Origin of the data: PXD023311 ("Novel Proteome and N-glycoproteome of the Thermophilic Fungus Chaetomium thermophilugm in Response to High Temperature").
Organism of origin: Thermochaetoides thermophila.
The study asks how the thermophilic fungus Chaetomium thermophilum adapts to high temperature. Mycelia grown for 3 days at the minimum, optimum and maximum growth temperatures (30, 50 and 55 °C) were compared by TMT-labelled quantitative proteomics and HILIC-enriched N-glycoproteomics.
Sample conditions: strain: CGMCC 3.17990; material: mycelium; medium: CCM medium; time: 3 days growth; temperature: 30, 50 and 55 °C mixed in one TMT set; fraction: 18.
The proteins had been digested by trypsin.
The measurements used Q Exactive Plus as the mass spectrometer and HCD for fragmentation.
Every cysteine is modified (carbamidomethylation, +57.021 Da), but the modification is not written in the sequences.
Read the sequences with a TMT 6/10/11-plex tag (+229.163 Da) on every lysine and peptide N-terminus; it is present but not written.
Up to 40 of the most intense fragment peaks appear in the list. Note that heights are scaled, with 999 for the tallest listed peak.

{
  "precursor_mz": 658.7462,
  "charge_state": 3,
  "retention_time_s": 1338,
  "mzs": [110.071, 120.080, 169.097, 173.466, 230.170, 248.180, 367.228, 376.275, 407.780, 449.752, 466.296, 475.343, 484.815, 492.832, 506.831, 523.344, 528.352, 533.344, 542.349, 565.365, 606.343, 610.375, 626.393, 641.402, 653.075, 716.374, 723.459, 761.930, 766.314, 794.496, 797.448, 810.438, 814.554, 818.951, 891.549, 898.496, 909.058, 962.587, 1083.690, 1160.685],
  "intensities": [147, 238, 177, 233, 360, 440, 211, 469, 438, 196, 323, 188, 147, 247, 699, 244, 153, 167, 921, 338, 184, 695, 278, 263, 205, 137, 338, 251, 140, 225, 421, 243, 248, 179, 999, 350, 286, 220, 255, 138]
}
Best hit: KLNPTAPAISFK (confidence 0.99)
Modifications: only the fixed ones
Chemical formula: C84[13C]12H159N18[15N]3O22
Theoretical neutral mass: 1973.2282 Da
Error: -5.8 ppm
Matched intensity: 59%
Protein: F-box domain-containing protein (CTHT_0046600, G0S9P2)
Protein positions: 102-113
Order not shown by the fragments: K1-N3, P4-T5
Peaks accounted for:
120.080  immonium F
169.097  int(AP)
230.170  intact tag
376.275  y1
407.780  b3++
506.831  b5++
523.344  y2
533.344  b6-H2O++
542.349  b6++
610.375  y3
626.393  b8++
653.075  prec-NH3+++
723.459  y4
794.496  y5
814.554  b3
891.549  y6
962.587  y7
1083.690  b6
1160.685  y9